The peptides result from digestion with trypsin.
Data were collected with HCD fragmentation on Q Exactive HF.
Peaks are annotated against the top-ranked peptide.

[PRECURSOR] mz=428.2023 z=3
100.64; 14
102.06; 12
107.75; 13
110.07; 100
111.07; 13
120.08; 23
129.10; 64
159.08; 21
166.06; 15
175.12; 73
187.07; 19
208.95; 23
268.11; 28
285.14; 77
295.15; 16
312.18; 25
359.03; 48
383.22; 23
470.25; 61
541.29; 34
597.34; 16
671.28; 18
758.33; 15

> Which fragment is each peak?
175.12 = y1 +R | 312.18 = y2 +H | 383.22 = y3 +A | 470.25 = y4 +S | 541.29 = y5 +A | 285.14 = b2 +FH | 671.28 = b6 | 295.15 = y2-NH3 | 159.08 = internal-AS | 187.07 = internal-GE | 102.06 = immonium E | 110.07 = immonium H | 120.08 = immonium F

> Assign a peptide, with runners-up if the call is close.
FHGEEAAASAHR
How sure: 99%
Alternatives: none found

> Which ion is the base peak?
m/z 110.07 represents immonium H, namely the immonium ion of histidine.